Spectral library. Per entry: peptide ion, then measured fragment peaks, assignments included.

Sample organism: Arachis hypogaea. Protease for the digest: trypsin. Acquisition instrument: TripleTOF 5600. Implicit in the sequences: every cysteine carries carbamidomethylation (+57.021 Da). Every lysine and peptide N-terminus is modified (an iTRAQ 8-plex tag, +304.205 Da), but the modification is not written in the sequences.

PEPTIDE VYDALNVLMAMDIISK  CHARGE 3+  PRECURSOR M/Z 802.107
136.0764 199 immonium Y
141.0972 222
160.0940 198
163.0991 199
201.1185 272
201.1843 506
217.1361 205
219.1950 298
221.1994 205
253.0757 275
255.0853 999
257.0984 197
259.0920 599
305.2055 199
314.1625 151
347.1524 154
362.1790 131
373.1789 181
376.2427 148
393.2109 149
404.2764 471 b1
411.1967 155
412.1936 156
414.2031 198
414.2414 173
419.2645 136
420.2561 149
451.3059 486
451.3267 537
490.7774 138
495.2793 138
538.3357 523
538.3610 174
540.3344 149
569.2974 179
583.3331 148
616.3383 217
651.4183 425
662.3578 138
663.4715 156
680.3209 185
682.3666 405 b3
742.3299 136
753.4003 616 b4
753.4251 284
764.5103 229 y4
806.4256 173
839.4510 173
843.5079 160
866.4831 222 b5
879.5698 174
881.5498 136
888.4490 154
980.5264 702 b6
981.4988 199
981.5652 205
989.5402 174
1079.5994 462 b7
1079.6260 204
1080.5856 198
1081.6140 175 y7
1081.6564 212
1192.6659 296
1192.6887 259 b8
Reliability: secure

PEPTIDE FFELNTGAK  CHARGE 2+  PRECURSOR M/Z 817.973
139.0869 14
143.1008 42
145.0978 30
145.1091 27
147.1075 26
163.1087 24
201.1820 126
203.1851 21
205.1934 17
219.1924 92
221.1930 21
305.2101 37
305.2212 19
315.1298 13
424.2866 34 a1
451.2817 21
451.3159 61 y1
452.2754 117 b1
452.2949 20
522.3550 19 y2
566.2742 13
571.3391 15
579.3649 15
599.3481 49 b2
680.4051 14
680.4257 19 y4
680.4468 17
700.4050 20 a3
728.3770 55
728.3980 62 b3
728.4200 22
794.4407 21
794.4724 22 y5
808.9761 15 prec-H2O²⁺
841.4523 31
841.4772 36 b4
841.5123 14
907.5242 33
907.5599 26 y6
929.4252 28
929.4450 16
955.5182 27 b5
955.5534 14
1036.6105 16 y7
1056.5615 14 b6
1092.4502 37
1092.4773 47
1092.5024 35
1092.5367 14
1113.5978 13 b7
1183.6216 26
1183.6715 56 y8
1184.6522 22
1184.7094 14
1330.7096 123
1330.7570 116
1330.8070 15
1331.6858 22
1331.7334 26
1416.7106 23
1416.7443 17
1416.7675 30
1492.8364 15
1634.9373 999 prec
Reliability: secure